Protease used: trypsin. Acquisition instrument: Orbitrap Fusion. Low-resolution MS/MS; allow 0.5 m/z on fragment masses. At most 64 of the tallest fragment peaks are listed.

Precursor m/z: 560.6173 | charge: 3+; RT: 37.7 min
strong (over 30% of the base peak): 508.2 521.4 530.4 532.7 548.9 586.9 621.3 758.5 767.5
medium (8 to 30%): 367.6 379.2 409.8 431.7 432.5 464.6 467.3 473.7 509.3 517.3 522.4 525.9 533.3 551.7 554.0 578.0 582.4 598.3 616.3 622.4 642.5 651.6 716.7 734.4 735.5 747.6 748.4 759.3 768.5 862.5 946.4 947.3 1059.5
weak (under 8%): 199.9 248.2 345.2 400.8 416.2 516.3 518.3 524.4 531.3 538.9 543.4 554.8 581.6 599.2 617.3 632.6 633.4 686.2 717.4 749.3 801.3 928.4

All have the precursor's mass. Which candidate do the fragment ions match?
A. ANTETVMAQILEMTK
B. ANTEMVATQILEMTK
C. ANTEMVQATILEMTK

The answer is A, ANTETVMAQILEMTK. In terms of matched b and y ions, the counts are 18 for A, 15 for B and 12 for C.

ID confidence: 0.99
Annotation:
- 248.2: y2
- 379.2: y3
- 400.8: b8-H2O 2+
- 409.8: b8 2+
- 416.2: b4
- 431.7: y7 2+
- 467.3: y8 2+
- 473.7: b9 2+
- 508.2: y4
- 509.3: y4 isotope
- 517.3: b5
- 518.3: b5 isotope
- 521.4: b10-H2O 2+
- 530.4: b10 2+
- 532.7: y9 2+
- 578.0: b11-H2O 2+
- 582.4: y10 2+
- 586.9: b11 2+
- 598.3: b6-H2O
- 616.3: b6
- 617.3: b6 isotope
- 621.3: y5
- 622.4: y5 isotope
- 642.5: b12-H2O 2+
- 651.6: b12 2+
- 716.7: b13 2+
- 734.4: y6
- 735.5: y6 isotope
- 758.5: b14-H2O 2+
- 767.5: b14 2+
- 862.5: y7
- 928.4: b9-H2O
- 946.4: b9
- 947.3: b9 isotope
- 1059.5: b10